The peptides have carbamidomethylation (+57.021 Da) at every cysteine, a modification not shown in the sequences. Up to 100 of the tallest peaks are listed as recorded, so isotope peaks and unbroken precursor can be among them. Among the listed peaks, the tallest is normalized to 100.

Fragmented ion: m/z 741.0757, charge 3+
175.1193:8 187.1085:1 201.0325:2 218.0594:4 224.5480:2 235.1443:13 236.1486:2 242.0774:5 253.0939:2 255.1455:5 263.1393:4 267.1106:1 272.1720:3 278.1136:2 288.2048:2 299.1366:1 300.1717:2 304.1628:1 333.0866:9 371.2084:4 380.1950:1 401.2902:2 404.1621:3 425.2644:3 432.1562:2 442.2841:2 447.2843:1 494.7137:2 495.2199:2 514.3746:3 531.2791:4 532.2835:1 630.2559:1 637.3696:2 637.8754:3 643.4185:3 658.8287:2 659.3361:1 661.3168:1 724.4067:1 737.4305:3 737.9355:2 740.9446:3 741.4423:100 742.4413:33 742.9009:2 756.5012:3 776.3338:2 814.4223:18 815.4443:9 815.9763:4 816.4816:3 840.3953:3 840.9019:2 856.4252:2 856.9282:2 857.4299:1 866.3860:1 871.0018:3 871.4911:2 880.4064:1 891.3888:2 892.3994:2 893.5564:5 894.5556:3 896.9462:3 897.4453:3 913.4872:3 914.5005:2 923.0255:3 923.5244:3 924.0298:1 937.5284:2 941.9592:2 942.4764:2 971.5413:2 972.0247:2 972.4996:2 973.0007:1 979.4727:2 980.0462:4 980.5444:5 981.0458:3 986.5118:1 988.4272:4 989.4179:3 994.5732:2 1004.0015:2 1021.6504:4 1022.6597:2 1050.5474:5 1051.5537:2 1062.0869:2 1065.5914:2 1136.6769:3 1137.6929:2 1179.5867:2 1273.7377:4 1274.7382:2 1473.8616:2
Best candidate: VYNSQGVSIHDKHIEIIIR, 0.99
Modifications: none
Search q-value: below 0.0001
Organism: Streptomyces peucetius
Observed mass: 2220.205 Da
Order not shown by the fragments: V1-Y2, S4-V7, S8-I9
Ion assignments: 175.1193 -> y1+; 235.1443 -> a2+; 236.1486 -> a2+ iso1; 263.1393 -> b2+; 288.2048 -> y2+; 380.1950 -> internal-HIE; 401.2902 -> y3+; 447.2843 -> y7++; 514.3746 -> y4+; 637.3696 -> y10++; 637.8754 -> y10++ iso1; 643.4185 -> y5+; 737.4305 -> y12++; 737.9355 -> y12++ iso1; 756.5012 -> y6+; 871.0018 -> y15-NH3++; 893.5564 -> y7+; 894.5556 -> y7+ iso1; 923.0255 -> y16++; 923.5244 -> y16++ iso1; 924.0298 -> y16++ iso2; 971.5413 -> y17-NH3++; 980.0462 -> y17++; 980.5444 -> y17++ iso1; 981.0458 -> y17++ iso2; 1021.6504 -> y8+; 1022.6597 -> y8+ iso1; 1136.6769 -> y9+; 1273.7377 -> y10+; 1274.7382 -> y10+ iso1; 1473.8616 -> y12+

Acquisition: Taxon: Streptomyces peucetius subsp. caesius. For digestion, trypsin was used. Instrument used: Q Exactive HF. Fragmentation used: HCD.